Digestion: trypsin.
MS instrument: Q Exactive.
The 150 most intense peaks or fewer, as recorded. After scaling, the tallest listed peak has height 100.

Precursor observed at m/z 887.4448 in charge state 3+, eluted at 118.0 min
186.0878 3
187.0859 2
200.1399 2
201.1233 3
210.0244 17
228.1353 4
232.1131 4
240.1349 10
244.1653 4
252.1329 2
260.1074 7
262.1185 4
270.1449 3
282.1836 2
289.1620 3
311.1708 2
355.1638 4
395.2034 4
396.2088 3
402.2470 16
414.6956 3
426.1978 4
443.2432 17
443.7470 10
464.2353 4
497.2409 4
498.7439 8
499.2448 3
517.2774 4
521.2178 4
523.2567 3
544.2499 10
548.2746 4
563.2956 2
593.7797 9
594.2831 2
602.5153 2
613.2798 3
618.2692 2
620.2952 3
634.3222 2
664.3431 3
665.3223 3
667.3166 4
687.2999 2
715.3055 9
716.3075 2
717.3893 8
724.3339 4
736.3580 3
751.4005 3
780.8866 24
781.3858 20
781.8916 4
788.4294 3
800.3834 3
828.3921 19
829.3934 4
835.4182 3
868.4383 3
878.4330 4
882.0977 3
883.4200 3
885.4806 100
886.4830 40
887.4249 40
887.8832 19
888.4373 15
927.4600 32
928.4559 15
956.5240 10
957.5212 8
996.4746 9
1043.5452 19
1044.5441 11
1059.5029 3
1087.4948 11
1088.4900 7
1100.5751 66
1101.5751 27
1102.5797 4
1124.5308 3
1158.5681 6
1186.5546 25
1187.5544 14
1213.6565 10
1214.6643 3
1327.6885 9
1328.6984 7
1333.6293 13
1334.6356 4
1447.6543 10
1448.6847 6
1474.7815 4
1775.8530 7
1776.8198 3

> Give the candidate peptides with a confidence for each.
1) REGNEEIVC[Carbamidomethyl]VFNLGSAPATVDLGGR (0.99)

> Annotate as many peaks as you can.
mz,ion
885.4806,y9
1100.5751,y12
886.4830,y9 13C
927.4600,b8
1101.5751,y12 13C
1186.5546,b10
780.8866,b13(2+)
781.3858,b13(2+) 13C
1043.5452,y11
828.3921,b7
443.2432,y9(2+)
402.2470,y4
928.4559,b8 13C
1187.5544,b10 13C
1333.6293,b11
1087.4948,b9
1044.5441,y11 13C
1213.6565,y13
1447.6543,b12
544.2499,b9(2+)
240.1349,int. APA
956.5240,y10
443.7470,y9(2+) 13C
1327.6885,y14
715.3055,b6
593.7797,b10(2+)
717.3893,y7
957.5212,y10 13C
1328.6984,y14 13C
1088.4900,b9 13C
260.1074,int. VC[Carbamidomethyl]
1775.8530,b16
1158.5681,a10
667.3166,b11(2+)
517.2774,y5
228.1353,int. NL
1334.6356,b11 13C
232.1131,int. VC[Carbamidomethyl]-CO
1474.7815,y15
829.3934,b7 13C
1102.5797,y12 13C2
464.2353,b8(2+)
262.1185,int. FN
781.8916,b13(2+) 13C2
521.2178,int. C[Carbamidomethyl]VFN
724.3339,b12(2+)
788.4294,y8
664.3431,y14(2+)
289.1620,y3
1214.6643,y13 13C
270.1449,int. PAT
201.1233,int. TV
800.3834,b14-H2O(2+)
868.4383,y9-NH3
414.6956,b7(2+)
716.3075,b6 13C
594.2831,b10(2+) 13C
252.1329,int. PAT-H2O
200.1399,int. NL-CO

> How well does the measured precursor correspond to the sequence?
The calculated value is m/z 887.4414, and the resulting error is +3.8 ppm.

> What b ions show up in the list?
b6, b7, b8, b9, b10, b11, b12, b13 and b16.

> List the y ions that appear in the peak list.
y3, y4, y5, y7, y8, y9, y10, y11, y12, y13, y14 and y15.

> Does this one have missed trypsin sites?
1; cleavage was missed after R1.